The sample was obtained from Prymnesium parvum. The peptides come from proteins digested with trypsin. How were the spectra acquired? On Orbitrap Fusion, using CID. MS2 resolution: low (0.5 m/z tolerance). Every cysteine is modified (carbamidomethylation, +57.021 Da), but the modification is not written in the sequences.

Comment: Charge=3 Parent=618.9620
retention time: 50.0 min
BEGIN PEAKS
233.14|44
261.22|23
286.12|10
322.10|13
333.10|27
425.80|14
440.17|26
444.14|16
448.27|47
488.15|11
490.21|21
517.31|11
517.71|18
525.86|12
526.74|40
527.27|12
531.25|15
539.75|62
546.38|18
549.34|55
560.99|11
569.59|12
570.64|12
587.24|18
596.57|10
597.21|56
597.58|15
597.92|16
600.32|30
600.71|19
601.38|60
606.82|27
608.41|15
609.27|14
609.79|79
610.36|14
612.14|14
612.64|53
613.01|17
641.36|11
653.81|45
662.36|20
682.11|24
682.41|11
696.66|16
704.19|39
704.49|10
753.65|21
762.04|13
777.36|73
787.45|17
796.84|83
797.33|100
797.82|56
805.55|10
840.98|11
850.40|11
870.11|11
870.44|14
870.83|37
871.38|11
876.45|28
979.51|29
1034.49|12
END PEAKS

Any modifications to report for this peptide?
Nope.

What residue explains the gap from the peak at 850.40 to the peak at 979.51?
Gap of 129.11 observed, consistent with residue mass 129.04 for glutamate (E).

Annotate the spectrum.
y3+ +GTR = 333.10; y4+ +D = 448.27; y5+ +T = 549.34; y6+ +L = 662.36; y7+ +D = 777.36; y8+ +V = 876.45; y11++ +PAE = 587.24; b7+ = 682.41; b9+ +PA = 850.40; b9++ = 425.80; b10+ +E = 979.51; b10++ = 490.21; b11++ +V = 539.75; b12++ +D = 597.21; b13++ +L = 653.81; b14++ +T = 704.19; b15++ +D = 762.04; b17++ +GT = 840.98

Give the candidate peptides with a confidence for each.
* LSHASGEPAEVDLTDGTR - very high

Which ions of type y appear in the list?
y3, y4, y5, y6, y7, y8 and y11.

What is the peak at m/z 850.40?
The peak at m/z 850.40 comes from b9+, that is, the first 9 residues (LSHASGEPA), charge 1+.

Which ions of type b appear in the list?
b7, b9, b10, b11, b12, b13, b14, b15 and b17.

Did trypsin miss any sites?
The peptide contains none.